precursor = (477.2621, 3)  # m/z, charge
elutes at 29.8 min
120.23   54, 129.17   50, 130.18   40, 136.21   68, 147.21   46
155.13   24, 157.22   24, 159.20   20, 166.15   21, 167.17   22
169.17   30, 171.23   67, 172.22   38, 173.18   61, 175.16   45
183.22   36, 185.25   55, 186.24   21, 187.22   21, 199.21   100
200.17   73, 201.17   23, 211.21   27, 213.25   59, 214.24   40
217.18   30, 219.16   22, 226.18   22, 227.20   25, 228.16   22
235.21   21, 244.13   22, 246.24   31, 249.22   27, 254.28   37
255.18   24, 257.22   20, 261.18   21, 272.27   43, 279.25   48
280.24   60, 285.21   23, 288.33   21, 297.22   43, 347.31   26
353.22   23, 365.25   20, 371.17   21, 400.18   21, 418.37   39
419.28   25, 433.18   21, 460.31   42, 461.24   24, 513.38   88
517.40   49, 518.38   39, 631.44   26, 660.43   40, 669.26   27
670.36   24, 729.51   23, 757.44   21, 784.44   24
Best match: LPAAGSGDMIVATVK
Confidence: 0.90
Other contenders: none
Mods: none | Chemical formula: C62H108N16O20S | Theoretical neutral mass: 1428.7647 Da | Precursor mass error: -0.1 ppm | Share of listed intensity explained: 17% | Bond coverage: 8 of 14 | Neutral mass: 1428.764 Da
Ion assignments:
| m/z | ion |
|---|---|
| 129.17 | y1-H2O |
| 517.40 | y5 |
| 147.21 | y1 |
| 418.37 | y4 |
| 254.28 | a3 |
| 183.22 | a2 |
| 246.24 | y2 |
| 211.21 | b2 |
| 669.26 | b8 |
| 347.31 | y3 |
| 353.22 | b4 |

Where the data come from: In terms of species, the sample is from Apis mellifera. The sample: material: hemocytes; extract: cell-surface tryptic shaving peptides. Digest: trypsin. The fragmentation method was HCD, and the measurements were made on Orbitrap Exploris 240. Fragments were measured at unit resolution, so match them within 0.5 m/z.